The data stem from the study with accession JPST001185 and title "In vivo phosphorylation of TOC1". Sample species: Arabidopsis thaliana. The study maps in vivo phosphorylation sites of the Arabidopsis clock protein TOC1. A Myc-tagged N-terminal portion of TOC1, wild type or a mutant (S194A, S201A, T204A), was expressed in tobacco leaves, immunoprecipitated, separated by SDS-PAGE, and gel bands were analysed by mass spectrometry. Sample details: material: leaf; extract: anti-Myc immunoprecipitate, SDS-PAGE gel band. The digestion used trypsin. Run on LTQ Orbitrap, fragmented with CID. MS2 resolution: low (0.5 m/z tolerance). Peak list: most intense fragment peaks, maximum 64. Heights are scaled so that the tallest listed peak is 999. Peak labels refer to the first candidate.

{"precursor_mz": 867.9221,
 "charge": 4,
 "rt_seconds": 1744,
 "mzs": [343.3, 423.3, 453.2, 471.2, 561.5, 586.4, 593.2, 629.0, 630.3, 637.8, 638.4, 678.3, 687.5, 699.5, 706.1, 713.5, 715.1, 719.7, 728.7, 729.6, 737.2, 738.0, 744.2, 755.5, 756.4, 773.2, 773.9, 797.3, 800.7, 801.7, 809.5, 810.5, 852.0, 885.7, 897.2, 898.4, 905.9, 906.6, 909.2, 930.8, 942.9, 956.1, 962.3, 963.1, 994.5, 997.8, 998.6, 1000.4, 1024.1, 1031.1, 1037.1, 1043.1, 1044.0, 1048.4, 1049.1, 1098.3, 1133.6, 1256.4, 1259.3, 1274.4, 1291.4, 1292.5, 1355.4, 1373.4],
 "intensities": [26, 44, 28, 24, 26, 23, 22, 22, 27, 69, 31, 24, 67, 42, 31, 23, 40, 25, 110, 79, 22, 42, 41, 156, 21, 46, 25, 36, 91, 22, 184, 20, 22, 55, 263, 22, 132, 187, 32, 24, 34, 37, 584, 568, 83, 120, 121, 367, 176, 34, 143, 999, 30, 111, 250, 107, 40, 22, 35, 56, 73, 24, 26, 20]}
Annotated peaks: 630.3 y11(2+) | 905.9 y16(2+) | 962.3 y17(2+) | 997.8 y18(2+) | 1098.3 y20(2+) | 1133.6 y21(2+) | 1000.4 y29(3+) | 1024.1 y30(3+) | 1043.1 y31(3+) | 343.3 b4 | 471.2 b6 | 586.4 b7 | 744.2 b9 | 738.0 b17(2+) | 1037.1 y31-18(3+) | 453.2 b6-18 | 797.3 b10-18 | 994.5 y29-18(3+) or y29-17(3+) | 1048.4 y19(2+) or b23(2+)
Top hit: DGGLGADGTATSSLAVTAIEPPLDHLAGSHHEPM(+15.99)K
How sure: highly likely
Lower-ranked matches: nothing close
Error: -1.0 ppm | Intensity explained: 49% | Backbone bonds with an ion: 11 of 34 | From protein: Two-component response regulator-like APRR1 (APRR1, Q9LKL2) | Location: 211-245 | Taxon: Arabidopsis thaliana | Measured neutral mass: 3467.659 Da | Order not fixed by the main ion series: D1-L4, G8-T9, A10-L14, V16-T17, E20-D24, H25-K35